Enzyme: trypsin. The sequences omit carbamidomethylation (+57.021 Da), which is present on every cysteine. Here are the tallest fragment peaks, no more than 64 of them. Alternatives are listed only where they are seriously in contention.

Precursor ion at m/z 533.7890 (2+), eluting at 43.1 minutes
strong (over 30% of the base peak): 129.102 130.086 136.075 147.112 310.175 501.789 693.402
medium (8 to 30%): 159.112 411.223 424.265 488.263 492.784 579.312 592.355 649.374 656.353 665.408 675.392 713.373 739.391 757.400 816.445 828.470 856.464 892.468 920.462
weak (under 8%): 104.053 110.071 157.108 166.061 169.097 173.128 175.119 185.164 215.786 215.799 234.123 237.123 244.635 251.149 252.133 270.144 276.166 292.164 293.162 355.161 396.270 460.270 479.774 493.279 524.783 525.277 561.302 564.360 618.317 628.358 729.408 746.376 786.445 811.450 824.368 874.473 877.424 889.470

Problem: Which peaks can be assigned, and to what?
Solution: Imm-M (104.053), y1-H2O (129.102), y1-NH3 (130.086), Imm-Y (136.075), y1 (147.112), int PA (169.097), b4++ (244.635), int PAT-H2O (252.133), int PAT (270.144), y2-H2O (292.164), b5++ (293.162), y2 (310.175), y3 (411.223), b4-CH4SO (424.265), a4 (460.270), b4 (488.263), precursor-CH4SO++ (501.789), precursor-H2O++ (524.783), precursor-NH3++ (525.277), y5-H2O (561.302), y5 (579.312), b6-CH4SO (592.355), a6 (628.358), b6 (656.353), b7-CH4SO (693.402), a7 (729.408), b7-H2O (739.391), b7 (757.400), b8-CH4SO (856.464), a8 (892.468), b8 (920.462)

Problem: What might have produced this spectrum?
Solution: RM[Oxidation]AIPATYK
ID confidence: 0.99
Next best: n/a

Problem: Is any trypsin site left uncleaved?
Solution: 1, namely after R1.